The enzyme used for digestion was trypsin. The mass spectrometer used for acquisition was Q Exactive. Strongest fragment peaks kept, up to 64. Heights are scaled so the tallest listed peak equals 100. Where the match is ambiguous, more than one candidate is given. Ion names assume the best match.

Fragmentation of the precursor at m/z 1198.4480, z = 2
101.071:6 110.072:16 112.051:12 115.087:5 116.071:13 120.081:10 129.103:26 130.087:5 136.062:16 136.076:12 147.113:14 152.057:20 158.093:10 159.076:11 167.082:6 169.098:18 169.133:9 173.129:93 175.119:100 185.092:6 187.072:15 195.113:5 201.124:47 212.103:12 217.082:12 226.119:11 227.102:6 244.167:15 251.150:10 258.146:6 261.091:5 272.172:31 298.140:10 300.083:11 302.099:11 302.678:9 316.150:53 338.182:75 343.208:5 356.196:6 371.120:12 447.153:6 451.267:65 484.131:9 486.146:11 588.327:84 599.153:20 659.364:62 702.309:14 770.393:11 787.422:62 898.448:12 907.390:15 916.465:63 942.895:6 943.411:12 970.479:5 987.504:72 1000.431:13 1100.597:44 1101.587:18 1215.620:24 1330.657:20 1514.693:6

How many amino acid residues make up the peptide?
20 residues.

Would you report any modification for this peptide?
Yes. Reportable: phosphorylation on S6 and phosphorylation on S8.

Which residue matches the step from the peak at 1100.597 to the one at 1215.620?
For a gap of 115.023, the match is aspartate (D), with residue mass 115.027.

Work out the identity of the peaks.
y1 = 175.12; a2 = 173.13; y4 = 588.33; y2 = 338.18; y8 = 987.50; y3 = 451.27; y7 = 916.47; y5 = 659.36; y6 = 787.42; b3 = 316.15; b2 = 201.12; y9 = 1100.60; y10 = 1215.62; imm(H) = 110.07; int. DA = 187.07; imm(Y) = 136.08; y7-H2O = 898.45; int. DAD = 302.10; int. DA-CO = 159.08; y6-NH3 = 770.39; y1-NH3 = 158.09; b3-H2O = 298.14; int. HL = 251.15; imm(Q) = 101.07; y13-H3PO4 = 1514.69; y8-NH3 = 970.48

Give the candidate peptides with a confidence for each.
SIDADS(+79.97)DS(+79.97)DDDLAEQAHLYR, probability 99%

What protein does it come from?
VHS domain-containing protein (NCU04724, Q7S6I0), residues 320 to 339.

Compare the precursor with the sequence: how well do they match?
By calculation the m/z is 1198.4518, which means an error of -3.2 ppm.

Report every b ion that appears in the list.
b2 and b3.

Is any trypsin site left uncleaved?
Count: 0.